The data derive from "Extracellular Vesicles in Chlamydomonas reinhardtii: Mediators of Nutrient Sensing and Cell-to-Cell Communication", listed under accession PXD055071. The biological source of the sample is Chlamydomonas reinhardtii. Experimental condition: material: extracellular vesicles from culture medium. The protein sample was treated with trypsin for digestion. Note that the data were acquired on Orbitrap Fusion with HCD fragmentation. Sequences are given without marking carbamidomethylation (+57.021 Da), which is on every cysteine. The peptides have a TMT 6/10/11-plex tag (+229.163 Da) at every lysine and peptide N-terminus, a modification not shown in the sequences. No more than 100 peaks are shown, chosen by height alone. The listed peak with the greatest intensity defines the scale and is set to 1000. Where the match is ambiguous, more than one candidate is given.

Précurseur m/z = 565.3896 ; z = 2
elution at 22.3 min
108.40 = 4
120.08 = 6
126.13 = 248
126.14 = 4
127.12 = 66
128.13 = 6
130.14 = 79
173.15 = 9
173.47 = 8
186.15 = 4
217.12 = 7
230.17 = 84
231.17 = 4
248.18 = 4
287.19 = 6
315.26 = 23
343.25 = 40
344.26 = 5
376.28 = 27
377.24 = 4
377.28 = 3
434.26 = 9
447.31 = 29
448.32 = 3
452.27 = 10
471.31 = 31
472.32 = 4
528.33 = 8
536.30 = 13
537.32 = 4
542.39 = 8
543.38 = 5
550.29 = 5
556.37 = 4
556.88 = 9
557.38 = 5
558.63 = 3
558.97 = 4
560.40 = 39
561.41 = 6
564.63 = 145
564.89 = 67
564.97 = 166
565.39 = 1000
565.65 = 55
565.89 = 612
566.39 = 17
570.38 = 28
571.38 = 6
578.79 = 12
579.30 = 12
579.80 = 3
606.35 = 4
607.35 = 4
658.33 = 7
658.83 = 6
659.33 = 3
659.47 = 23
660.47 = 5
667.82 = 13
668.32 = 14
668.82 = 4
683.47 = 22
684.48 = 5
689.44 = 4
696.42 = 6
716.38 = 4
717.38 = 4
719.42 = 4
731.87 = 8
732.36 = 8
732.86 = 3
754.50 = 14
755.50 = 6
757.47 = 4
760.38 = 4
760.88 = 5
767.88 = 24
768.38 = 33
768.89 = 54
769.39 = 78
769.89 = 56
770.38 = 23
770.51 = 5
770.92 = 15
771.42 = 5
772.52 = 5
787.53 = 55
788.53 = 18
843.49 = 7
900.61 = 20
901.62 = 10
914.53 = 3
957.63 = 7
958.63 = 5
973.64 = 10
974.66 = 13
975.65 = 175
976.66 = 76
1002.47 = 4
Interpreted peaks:
376.28,y1
560.40,y3
659.47,y4
787.53,y6
343.25,b1
471.31,b3
570.38,b4
754.50,b6
542.39,y3-H2O
770.51,y6-NH3
315.26,a1
556.88,p-NH3++
565.39,p++
230.17,tag ion
126.13,tag reporter
126.14,tag reporter
127.12,tag reporter
128.13,tag reporter
130.14,tag reporter
231.17,tag ion iso1
344.26,b1 iso1
377.28,y1 iso1
472.32,b3 iso1
561.41,y3 iso1
565.89,p++ iso1
566.39,p++ iso2
660.47,y4 iso1
755.50,b6 iso1
788.53,y6 iso1
Best candidate: LGAVALK (probable)
PTMs: only the fixed ones
Formula: C47[13C]8H98N10[15N]2O12
Precursor mass error: +0.9 ppm
Share of listed intensity explained: 64%
Cleavages seen: 4 of 6
Neutral mass: 1128.765 Da